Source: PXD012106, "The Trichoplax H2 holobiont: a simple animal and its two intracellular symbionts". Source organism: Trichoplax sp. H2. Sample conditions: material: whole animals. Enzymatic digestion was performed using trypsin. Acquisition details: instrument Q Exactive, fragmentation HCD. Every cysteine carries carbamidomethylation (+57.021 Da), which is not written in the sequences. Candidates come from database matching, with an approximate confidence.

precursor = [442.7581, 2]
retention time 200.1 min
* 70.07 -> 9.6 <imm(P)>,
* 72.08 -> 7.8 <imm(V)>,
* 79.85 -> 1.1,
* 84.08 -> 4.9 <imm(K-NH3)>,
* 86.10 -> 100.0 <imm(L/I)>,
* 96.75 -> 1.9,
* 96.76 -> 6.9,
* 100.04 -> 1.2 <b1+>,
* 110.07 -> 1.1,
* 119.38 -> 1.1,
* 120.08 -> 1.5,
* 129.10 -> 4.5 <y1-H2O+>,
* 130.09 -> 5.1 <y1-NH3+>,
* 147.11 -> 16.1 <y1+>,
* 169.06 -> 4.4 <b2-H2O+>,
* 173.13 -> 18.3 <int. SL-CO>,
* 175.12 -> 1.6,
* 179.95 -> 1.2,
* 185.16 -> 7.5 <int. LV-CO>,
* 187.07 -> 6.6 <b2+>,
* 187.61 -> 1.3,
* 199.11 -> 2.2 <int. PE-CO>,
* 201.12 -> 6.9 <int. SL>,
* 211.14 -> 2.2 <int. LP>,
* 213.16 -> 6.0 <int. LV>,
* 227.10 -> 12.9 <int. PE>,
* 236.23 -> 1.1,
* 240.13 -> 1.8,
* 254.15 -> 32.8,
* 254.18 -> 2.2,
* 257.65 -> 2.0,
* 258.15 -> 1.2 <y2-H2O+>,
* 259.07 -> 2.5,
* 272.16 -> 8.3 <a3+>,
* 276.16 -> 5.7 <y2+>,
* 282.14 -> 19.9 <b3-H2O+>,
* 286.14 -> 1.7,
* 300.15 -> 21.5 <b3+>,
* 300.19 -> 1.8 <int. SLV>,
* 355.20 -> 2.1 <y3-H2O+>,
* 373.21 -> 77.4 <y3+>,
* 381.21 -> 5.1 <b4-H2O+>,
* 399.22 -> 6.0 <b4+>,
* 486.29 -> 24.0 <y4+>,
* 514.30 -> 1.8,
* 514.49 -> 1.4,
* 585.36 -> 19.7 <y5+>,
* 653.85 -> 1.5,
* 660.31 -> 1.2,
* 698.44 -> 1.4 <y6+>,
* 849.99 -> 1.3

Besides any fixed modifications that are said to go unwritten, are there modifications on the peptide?
Yes, it is modified: acetylation on the N-terminus.

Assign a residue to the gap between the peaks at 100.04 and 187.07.
The separation is 87.03, consistent with serine (S) at residue mass 87.03.

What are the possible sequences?
(ac)-GSLVLPEK [99%]

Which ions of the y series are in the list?
y1, y2, y3, y4, y5 and y6.

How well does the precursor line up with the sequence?
m/z (calc) = 442.7580; error = +0.2 ppm.